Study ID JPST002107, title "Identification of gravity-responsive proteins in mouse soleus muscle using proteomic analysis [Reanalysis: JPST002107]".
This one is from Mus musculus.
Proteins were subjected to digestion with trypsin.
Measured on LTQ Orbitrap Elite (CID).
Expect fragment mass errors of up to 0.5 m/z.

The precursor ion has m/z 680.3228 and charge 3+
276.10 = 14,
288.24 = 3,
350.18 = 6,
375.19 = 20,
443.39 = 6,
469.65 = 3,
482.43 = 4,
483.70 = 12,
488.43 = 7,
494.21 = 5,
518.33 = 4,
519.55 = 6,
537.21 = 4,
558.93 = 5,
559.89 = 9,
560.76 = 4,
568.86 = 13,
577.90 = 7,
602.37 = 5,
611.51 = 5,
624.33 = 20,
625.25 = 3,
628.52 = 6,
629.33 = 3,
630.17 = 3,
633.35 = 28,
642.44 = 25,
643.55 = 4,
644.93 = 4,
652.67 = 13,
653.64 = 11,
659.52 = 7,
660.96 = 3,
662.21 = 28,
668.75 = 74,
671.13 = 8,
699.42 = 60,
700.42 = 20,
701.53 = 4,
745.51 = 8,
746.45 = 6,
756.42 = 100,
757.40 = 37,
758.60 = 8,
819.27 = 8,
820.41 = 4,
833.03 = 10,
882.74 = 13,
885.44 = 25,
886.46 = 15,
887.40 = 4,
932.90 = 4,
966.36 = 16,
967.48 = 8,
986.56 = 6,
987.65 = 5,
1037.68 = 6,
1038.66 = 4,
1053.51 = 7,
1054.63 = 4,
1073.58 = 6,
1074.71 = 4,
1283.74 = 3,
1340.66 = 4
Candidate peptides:
  (cam)-AADKDTC(cam)FSTEGPNLVTR: toss-up
  AADK(cam)DTC(cam)FSTEGPNLVTR: long shot
  AADKD(cam)TC(cam)FSTEGPNLVTR: long shot
  AAD(cam)KDTC(cam)FSTEGPNLVTR: long shot
Localization is not certain.
Precursor neutral mass: 2037.947 Da
Ions assigned (top candidate):
276.10	y2
375.19	y3
488.43	y4
602.37	y5
699.42	y6
350.18	y6++
756.42	y7
885.44	y8
986.56	y9
1073.58	y10
537.21	y10++
819.27	b7
966.36	b8
483.70	b8++
1053.51	b9
577.90	b10++
642.44	b11++
833.03	b15++
882.74	b16++
932.90	b17++
568.86	b10-H2O++
633.35	b11-H2O++
662.21	b12-NH3++ or b12-H2O++
700.42	y6 isotope
757.40	y7 isotope
820.41	b7 isotope
886.46	y8 isotope
967.48	b8 isotope
1054.63	b9 isotope
1074.71	y10 isotope